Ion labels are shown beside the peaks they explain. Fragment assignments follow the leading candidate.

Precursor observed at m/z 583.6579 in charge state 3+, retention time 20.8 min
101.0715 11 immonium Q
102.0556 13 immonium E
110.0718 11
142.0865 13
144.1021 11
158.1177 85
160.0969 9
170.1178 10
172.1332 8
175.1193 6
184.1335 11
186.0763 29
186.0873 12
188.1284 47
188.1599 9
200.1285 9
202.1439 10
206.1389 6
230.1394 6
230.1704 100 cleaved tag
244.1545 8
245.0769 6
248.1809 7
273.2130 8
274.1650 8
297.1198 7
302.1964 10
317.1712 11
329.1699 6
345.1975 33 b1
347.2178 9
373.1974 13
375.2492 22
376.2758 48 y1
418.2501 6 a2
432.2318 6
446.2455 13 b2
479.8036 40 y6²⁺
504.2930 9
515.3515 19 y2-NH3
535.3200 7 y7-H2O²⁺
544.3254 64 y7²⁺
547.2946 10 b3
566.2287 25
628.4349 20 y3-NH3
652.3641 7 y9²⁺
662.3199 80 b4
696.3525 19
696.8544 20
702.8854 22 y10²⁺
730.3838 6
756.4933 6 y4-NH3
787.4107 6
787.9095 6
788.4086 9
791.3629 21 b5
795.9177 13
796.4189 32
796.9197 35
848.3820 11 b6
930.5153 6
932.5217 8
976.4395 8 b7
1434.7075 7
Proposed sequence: [TMT6plex]-DTTDEGQQLRK[TMT6plex] [confident]
PTMs: a TMT 6/10/11-plex tag on the N-terminus and a TMT 6/10/11-plex tag on K11 | Monoisotopic mass: 1747.9470 Da | Error: +2.8 ppm | Intensity explained: 47% | Cleavages seen: 8 of 10 | Taxon: Mus musculus | Precursor neutral mass: 1747.952 Da

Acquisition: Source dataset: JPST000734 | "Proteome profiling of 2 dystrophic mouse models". This one is from Mus musculus. Recorded for this sample: strain: C57BL/6 background; material: tibialis anterior muscle; health: mixed: healthy and Duchenne muscular dystrophy models; time: 80 weeks of age; multiplexed genotypes: wild type, mdx, mdx52 (3 mice each); fraction: IEF fraction 48. Proteins were digested with trypsin. Acquisition: HCD on Q Exactive.